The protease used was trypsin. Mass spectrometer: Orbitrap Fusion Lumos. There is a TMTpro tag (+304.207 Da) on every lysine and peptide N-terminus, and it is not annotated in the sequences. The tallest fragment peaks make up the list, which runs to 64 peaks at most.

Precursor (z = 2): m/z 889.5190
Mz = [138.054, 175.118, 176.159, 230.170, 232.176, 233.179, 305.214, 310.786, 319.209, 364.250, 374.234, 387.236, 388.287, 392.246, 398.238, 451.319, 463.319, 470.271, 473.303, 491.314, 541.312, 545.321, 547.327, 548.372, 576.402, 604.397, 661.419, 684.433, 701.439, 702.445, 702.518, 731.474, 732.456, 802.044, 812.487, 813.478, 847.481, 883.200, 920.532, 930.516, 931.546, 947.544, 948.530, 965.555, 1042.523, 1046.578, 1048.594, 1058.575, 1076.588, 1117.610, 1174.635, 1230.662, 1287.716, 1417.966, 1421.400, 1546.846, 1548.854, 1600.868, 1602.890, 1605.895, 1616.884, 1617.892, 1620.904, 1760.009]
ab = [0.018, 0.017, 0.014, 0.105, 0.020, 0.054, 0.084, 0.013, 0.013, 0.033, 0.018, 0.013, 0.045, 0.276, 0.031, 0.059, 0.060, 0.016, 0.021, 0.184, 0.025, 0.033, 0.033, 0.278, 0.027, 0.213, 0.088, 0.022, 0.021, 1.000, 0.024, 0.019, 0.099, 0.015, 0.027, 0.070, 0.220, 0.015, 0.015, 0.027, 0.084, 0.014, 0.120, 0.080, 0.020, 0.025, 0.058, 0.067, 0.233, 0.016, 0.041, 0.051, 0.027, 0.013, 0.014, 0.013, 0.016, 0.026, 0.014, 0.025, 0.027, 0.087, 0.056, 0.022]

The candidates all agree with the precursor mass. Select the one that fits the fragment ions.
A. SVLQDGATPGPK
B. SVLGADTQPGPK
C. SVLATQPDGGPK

(B)
Matching b and y ions: 14 for A, 17 for B and 8 for C.

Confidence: 99%
Assigned peaks: 305.21: whole tag | 364.25: a1 | 392.25: b1 | 451.32: y1 | 463.32: a2 | 473.30: b2-H2O | 491.31: b2 | 548.37: y2 | 576.40: a3 | 604.40: b3 | 661.42: b4 | 684.43: y4-H2O | 702.45: y4 | 732.46: b5 | 813.48: y5-NH3 | 847.48: b6 | 920.53: a7 | 930.52: b7-H2O | 931.55: y6 | 948.53: b7 | 1046.58: y7 | 1048.59: a8 | 1058.58: b8-H2O | 1076.59: b8 | 1117.61: y8 | 1174.64: y9 | 1230.66: b10 | 1287.72: y10